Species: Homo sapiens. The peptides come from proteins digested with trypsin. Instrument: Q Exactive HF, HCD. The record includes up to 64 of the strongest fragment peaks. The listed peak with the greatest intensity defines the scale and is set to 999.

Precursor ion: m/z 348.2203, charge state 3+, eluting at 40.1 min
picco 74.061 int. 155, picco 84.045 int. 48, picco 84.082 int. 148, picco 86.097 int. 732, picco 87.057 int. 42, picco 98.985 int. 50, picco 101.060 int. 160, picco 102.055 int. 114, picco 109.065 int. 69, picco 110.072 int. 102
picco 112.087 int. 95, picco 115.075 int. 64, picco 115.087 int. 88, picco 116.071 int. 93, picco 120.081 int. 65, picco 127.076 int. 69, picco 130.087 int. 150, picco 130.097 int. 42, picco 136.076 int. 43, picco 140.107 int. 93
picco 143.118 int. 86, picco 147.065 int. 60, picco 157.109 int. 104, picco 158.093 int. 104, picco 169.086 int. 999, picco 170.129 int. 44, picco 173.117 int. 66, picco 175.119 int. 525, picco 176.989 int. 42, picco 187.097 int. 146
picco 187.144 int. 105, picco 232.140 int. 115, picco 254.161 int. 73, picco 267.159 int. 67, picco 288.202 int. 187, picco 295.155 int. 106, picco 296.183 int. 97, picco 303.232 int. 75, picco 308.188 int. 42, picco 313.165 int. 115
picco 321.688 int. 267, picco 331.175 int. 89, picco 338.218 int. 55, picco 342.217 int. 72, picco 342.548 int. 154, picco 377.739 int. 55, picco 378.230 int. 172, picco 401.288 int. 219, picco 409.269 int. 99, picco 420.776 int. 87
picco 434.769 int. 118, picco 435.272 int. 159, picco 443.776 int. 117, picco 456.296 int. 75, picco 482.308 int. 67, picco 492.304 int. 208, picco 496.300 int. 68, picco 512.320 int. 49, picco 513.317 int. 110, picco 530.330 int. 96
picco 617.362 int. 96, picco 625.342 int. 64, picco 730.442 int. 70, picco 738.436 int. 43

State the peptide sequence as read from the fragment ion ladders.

For the precursor at m/z 348.2203 in charge state 3+, the neutral mass is 1041.639 Da.

y ions read from the C-terminal end; the starting point is water plus a proton (19.018):
y1 175.119: +156.101 = R
y2 288.202: +113.083 = L/I
y3 401.288: +113.086 = L/I
y4 530.330: +129.042 = E
y5 617.362: +87.032 = S
y6 730.442: +113.080 = L/I
Subtracting the last y ion from MH+: 312.20 = possibly R + R

Sequence with mass gaps: [gap 312.20]LSELLR. L = Leu or Ile.

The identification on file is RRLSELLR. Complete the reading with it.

312.20: RR, 312.202 by calculation
Calculated mass 1041.641 Da; observed 1041.639 Da.

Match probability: 99%
Annotated peaks: 175.119 y(1); 288.202 y(2); 401.288 y(3); 530.330 y(4); 617.362 y(5); 730.442 y(6); 443.776 y(7)^2; 157.109 b(2)^2; 321.688 b(5)^2; 378.230 b(6)^2; 434.769 b(7)^2; 158.093 y(1)-NH3; 512.320 y(4)-H2O; 296.183 b(2)-NH3; 409.269 b(3)-NH3; 496.300 b(4)-NH3; 625.342 b(5)-NH3; 738.436 b(6)-NH3; 342.217 precursor-H2O^3; 342.548 precursor-NH3^3; 84.045 Imm-E-H2O; 86.097 Imm-L/I; 102.055 Imm-E; 112.087 Imm-R-NH3